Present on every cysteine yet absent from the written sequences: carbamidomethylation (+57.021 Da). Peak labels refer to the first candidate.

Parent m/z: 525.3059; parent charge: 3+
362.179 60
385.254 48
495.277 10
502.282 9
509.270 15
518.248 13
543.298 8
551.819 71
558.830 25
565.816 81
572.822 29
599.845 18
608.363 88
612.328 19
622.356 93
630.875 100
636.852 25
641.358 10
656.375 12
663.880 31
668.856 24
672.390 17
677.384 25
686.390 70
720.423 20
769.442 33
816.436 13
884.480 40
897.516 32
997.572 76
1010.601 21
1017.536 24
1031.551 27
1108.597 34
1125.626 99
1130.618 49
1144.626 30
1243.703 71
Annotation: 1017.536 [b8], 509.270 [b8(2+)], 1130.618 [b9 +L], 565.816 [b9(2+)], 1243.703 [b10 +L], 622.356 [b10(2+)], 686.390 [b11(2+) +Q], 677.384 [b11-18(2+)]
Peptide call: VFDIKREELLQLA
P(correct): 90%
Modifications: none
Elemental formula: C72H120N18O21
Monoisotopic mass: 1572.8875 Da
Mass error: +5.3 ppm
Backbone bonds with an ion: 4 of 12
Observed mass: 1572.896 Da

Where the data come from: Organism(s): Arabidopsis thaliana. Recorded for this sample: material: rosette leaf, StrepTactin affinity eluate. Enzyme: trypsin. The mass spectrometer used for acquisition was Q Exactive.